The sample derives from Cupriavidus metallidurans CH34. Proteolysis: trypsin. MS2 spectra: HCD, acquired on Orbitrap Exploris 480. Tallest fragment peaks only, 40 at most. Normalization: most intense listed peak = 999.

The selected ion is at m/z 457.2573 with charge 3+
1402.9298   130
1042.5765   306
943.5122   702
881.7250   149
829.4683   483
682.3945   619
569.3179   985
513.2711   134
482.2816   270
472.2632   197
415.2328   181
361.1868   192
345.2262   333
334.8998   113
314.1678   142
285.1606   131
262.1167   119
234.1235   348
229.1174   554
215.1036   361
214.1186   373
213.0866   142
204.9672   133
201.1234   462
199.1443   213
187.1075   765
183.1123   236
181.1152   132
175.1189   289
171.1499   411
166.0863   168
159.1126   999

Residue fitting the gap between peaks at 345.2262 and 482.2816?
The residue mass of histidine (H) is 137.0589, which matches the gap of 137.0554.

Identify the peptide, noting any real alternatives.
LDVVNFISHGIR
Posterior probability: 0.99

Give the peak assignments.
569.3179 -> y5, 187.1075 -> int(DV-CO), 943.5122 -> y8, 682.3945 -> y6, 229.1174 -> b2, 829.4683 -> y7, 201.1234 -> a2, 171.1499 -> int(VV-CO), 214.1186 -> int(VN), 215.1036 -> int(DV), 234.1235 -> int(NF-CO), 345.2262 -> y3, 1042.5765 -> y9, 175.1189 -> y1, 482.2816 -> y4, 199.1443 -> int(VV), 472.2632 -> y8^2, 361.1868 -> int(VNF), 415.2328 -> y7^2, 314.1678 -> int(DVV), 513.2711 -> b9^2, 285.1606 -> y5^2, 262.1167 -> int(NF)